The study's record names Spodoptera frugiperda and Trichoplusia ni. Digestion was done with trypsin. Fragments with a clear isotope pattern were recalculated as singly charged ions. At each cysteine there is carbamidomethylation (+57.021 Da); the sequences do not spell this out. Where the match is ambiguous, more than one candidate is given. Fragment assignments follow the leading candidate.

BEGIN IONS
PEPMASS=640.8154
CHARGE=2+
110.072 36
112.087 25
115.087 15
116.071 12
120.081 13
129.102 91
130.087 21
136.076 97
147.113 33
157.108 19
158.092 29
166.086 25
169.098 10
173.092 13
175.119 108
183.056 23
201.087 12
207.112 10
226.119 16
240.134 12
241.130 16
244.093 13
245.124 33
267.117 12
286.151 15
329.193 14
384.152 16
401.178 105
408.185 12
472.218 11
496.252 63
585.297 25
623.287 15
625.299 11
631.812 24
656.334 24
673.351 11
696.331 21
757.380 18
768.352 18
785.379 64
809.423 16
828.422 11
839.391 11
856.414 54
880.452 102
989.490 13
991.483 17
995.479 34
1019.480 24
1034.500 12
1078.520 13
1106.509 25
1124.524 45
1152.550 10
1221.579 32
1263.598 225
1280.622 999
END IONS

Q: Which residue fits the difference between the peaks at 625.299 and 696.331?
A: It works out to 71.032, which fits alanine (A) (residue mass 71.037).

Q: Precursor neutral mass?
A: 1279.616 Da. Working: subtract the proton mass 1.00728 from the m/z, then multiply by 2.

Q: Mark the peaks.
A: 175.119 (y1 +R), 496.252 (y4 +AYS), 625.299 (y5 +E), 696.331 (y6 +A), 809.423 (y7 +L), 880.452 (y8 +A), 995.479 (y9 +D), 1124.524 (y10 +E), 286.151 (b2 +RE), 401.178 (b3 +D), 472.218 (b4 +A), 585.297 (b5 +L), 656.334 (b6 +A), 785.379 (b7 +E), 856.414 (b8 +A), 1019.480 (b9 +Y), 1106.509 (b10 +S), 157.108 (y1-H2O), 158.092 (y1-NH3), 245.124 (y2-NH3), 408.185 (y3-NH3), 384.152 (b3-NH3), 768.352 (b7-NH3), 839.391 (b8-NH3), 757.380 (a7), 828.422 (a8), 991.483 (a9), 1078.520 (a10), 631.812 (p-H2O^2+), 1280.622 (p), 112.087 (imm(R-NH3)), 136.076 (imm(Y))

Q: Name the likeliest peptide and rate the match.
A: REDALAEAYSR (0.99)

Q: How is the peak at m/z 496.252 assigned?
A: It is y4 at m/z 496.252: the last 4 residues (AYSR), charge 1+.

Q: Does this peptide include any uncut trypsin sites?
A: Missed cleavage count: 1; located after R1.

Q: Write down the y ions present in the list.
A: y1, y4, y5, y6, y7, y8, y9 and y10.

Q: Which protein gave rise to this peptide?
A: LOW QUALITY PROTEIN: uncharacterized protein LOC118275051 (LOC118275051, A0A9R0DSL1, Spodoptera frugiperda), residues 327 to 337 (other genes whose proteins hold it: 2).